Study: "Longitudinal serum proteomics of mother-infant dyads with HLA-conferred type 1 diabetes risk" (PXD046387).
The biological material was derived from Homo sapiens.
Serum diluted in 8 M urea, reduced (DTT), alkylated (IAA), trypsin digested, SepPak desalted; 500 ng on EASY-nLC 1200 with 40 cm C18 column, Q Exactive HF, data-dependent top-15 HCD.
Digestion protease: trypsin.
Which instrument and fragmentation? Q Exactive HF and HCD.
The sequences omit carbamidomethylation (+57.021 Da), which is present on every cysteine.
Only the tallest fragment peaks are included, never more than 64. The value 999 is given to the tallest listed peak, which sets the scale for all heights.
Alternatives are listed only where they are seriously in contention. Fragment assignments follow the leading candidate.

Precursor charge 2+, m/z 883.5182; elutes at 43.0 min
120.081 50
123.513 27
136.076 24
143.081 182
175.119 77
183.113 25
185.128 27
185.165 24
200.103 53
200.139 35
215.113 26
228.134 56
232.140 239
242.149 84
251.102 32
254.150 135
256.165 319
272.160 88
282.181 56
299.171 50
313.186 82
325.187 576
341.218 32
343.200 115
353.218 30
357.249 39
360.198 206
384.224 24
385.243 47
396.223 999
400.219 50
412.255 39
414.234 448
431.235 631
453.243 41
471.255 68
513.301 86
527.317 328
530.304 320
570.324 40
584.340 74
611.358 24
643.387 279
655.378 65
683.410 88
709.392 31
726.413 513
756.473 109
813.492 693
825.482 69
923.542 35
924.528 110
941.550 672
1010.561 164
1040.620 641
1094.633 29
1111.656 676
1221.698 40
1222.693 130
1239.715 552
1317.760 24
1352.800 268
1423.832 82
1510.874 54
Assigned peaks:
mz,ion
175.119,y1 +R
232.140,y2 +G
360.198,y3 +Q
431.235,y4 +A
530.304,y5 +V
643.387,y6 +L
756.473,y7 +L
813.492,y8 +G
941.550,y9 +Q
1040.620,y10 +V
1111.656,y11 +A
1239.715,y12 +Q
1352.800,y13 +L
1423.832,y14 +A
1510.874,y15 +S
143.081,b1 +(carb)-V
256.165,b2 +L
343.200,b3 +S
414.234,b4 +A
527.317,b5 +L
655.378,b6 +Q
726.413,b7 +A
825.482,b8 +V
1010.561,b10 +QG
215.113,y2-NH3
924.528,y9-NH3
1094.633,y11-NH3
1222.693,y12-NH3
325.187,b3-H2O
396.223,b4-H2O
709.392,b7-NH3
185.128,int. AL
200.103,int. QA
200.139,int. VQ-CO
228.134,int. VQ
242.149,int. LQ
254.150,int. LSA-H2O
272.160,int. LSA
299.171,int. QAV
313.186,int. ALQ
384.224,int. ALQA
385.243,int. LSAL
400.219,int. SALQ
412.255,int. LQAV
Peptide: (carb)-VLSALQAVQGLLVAQGR - very likely, 90%
Mods: carbamylation on the N-terminus
Molecular formula: C77H136N24O23
Share of listed intensity explained: 92%
Cleavages seen: 16 of 16
Neutral mass: 1765.022 Da